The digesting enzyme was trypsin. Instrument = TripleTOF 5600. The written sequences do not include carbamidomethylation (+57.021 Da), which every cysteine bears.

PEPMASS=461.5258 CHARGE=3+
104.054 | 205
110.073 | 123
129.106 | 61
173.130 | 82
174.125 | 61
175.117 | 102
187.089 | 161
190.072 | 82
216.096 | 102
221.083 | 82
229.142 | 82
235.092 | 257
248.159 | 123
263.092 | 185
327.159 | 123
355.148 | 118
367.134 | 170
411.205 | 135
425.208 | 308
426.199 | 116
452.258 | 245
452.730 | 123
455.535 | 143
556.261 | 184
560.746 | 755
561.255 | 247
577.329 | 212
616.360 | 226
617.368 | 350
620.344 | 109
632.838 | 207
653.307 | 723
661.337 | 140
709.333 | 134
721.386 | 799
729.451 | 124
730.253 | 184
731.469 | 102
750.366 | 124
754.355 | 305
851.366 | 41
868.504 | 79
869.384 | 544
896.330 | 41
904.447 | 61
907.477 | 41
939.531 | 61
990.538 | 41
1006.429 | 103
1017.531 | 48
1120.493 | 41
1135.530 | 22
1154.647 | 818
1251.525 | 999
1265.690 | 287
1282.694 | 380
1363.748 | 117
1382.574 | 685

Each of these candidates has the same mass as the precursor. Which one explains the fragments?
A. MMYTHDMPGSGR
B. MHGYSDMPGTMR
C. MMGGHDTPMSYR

MMGGHDTPMSYR, listed as C.

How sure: high
Annotated peaks:
m/z 175.117: y1 +R
m/z 425.208: y3 +SY
m/z 556.261: y4 +M
m/z 653.307: y5 +P
m/z 327.159: y5++
m/z 754.355: y6 +T
m/z 869.384: y7 +D
m/z 1006.429: y8 +H
m/z 1120.493: y10 +GG
m/z 560.746: y10++
m/z 1251.525: y11 +M
m/z 263.092: b2 +MM
m/z 730.253: b7
m/z 851.366: y7-H2O
m/z 235.092: a2
m/z 1382.574: prec
m/z 367.134: int. GGHD
m/z 104.054: Imm-M
m/z 110.073: Imm-H